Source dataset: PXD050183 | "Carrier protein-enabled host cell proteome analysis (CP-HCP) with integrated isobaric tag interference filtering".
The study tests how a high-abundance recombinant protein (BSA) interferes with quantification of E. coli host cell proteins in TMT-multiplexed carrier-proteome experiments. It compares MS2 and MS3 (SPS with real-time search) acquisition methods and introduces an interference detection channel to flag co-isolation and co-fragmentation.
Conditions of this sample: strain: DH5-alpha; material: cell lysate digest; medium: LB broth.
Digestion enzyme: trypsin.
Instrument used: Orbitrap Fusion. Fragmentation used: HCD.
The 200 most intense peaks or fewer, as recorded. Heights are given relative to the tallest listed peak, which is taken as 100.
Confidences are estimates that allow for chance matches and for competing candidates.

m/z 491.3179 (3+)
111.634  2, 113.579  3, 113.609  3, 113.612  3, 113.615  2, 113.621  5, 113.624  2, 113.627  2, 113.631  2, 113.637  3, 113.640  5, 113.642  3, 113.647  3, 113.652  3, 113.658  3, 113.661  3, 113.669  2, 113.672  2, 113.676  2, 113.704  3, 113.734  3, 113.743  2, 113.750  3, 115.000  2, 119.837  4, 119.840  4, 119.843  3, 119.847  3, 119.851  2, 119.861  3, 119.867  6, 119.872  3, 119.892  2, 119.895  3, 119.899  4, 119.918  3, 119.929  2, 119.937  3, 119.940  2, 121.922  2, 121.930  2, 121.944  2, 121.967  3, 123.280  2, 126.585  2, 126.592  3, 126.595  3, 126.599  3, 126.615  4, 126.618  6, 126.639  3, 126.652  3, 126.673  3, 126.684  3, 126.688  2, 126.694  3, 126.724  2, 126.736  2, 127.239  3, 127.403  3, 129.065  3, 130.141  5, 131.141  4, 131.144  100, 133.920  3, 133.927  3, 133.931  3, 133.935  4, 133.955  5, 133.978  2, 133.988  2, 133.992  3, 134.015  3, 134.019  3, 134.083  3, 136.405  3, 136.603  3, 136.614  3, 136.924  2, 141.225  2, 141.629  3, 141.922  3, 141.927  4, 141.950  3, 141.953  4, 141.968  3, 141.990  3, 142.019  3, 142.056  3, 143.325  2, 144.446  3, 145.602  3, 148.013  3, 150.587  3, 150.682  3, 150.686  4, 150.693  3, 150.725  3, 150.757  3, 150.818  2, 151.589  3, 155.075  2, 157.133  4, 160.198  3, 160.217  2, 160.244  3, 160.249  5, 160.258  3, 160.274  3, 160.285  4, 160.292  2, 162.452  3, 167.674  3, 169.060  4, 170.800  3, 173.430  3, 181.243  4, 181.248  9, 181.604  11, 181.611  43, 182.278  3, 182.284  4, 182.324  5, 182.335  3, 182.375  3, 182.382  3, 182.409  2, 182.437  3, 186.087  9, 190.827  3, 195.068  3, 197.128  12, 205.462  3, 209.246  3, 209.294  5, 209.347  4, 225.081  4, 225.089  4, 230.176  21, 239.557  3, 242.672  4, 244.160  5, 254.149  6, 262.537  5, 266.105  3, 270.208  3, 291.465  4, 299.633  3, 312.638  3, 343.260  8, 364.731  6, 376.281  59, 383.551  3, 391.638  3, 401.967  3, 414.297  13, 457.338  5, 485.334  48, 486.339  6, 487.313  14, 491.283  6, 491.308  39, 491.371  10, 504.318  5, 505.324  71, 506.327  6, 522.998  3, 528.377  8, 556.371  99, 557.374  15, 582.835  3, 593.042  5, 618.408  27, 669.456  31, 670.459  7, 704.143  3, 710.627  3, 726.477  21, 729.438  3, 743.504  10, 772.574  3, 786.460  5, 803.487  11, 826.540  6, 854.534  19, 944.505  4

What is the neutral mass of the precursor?
1470.932 Da. Working: subtract the proton mass 1.00728 from the m/z, then multiply by 3.

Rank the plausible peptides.
  [TMT6plex]-LAAALGQIEK[TMT6plex]	99%

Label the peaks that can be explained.
tag reporter: 131.14
b4: 556.37
y2: 505.32
y1: 376.28
b3: 485.33
b5: 669.46
y3: 618.41
b6: 726.48
b7: 854.53
b4+i: 557.37
y2-18: 487.31
b2: 414.30
y5: 803.49
b1: 343.26
a4: 528.38
b5+i: 670.46
y2+i: 506.33
y4-18(2+): 364.73
a7: 826.54
b3+i: 486.34
y5-17: 786.46
a3: 457.34
tag reporter: 130.14
y2-18(2+): 244.16
tag reporter: 131.14
y4-17: 729.44

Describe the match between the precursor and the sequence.
From the calculated m/z, 491.3131, an error of +9.7 ppm follows.

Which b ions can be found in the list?
b1, b2, b3, b4, b5, b6 and b7.

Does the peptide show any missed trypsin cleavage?
Missed sites: 0.